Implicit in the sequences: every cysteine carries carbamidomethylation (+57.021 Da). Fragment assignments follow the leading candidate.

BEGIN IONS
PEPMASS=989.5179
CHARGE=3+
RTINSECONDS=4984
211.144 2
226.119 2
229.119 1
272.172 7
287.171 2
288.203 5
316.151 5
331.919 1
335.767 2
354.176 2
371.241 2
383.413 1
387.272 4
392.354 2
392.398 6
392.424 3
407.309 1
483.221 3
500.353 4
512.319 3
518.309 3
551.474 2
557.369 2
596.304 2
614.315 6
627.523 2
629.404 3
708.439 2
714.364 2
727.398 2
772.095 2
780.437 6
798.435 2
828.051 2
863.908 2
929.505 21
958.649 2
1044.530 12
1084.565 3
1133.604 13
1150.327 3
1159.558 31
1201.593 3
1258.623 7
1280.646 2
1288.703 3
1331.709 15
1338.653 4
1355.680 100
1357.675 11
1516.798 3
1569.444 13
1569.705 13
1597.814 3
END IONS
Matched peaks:
| m/z | ion |
|---|---|
| 211.14 | internal LP |
| 229.12 | internal DI |
| 288.20 | y2 |
| 316.15 | internal SVE |
| 387.27 | y3 |
| 483.22 | b6-H2O |
| 500.35 | y4 |
| 596.30 | b7-H2O |
| 614.32 | b7 |
| 629.40 | y5 |
| 727.40 | b8 |
| 798.44 | b9 |
| 929.51 | y8 |
| 1044.53 | y9 |
| 1084.57 | b12 |
| 1159.56 | y10 |
| 1258.62 | y11 |
| 1338.65 | y12-NH3 |
| 1355.68 | y12 |
| 1597.81 | y14 |
Peptide call: GSGIADILAQTGVSVELPVDDGNEEIVLR
How sure: secure
Next best: none
Mods: none
Theoretical neutral mass: 2965.5244 Da
Share of listed intensity explained: 61%
Bond coverage: 14 of 28
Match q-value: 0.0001

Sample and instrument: This sample is of Schistosoma mansoni origin. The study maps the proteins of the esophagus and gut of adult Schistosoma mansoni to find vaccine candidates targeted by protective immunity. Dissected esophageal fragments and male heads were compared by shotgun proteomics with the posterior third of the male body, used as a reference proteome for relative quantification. The sample: material: esophageal fragment; time: adult, 45 days after mouse infection. Proteins were digested with trypsin.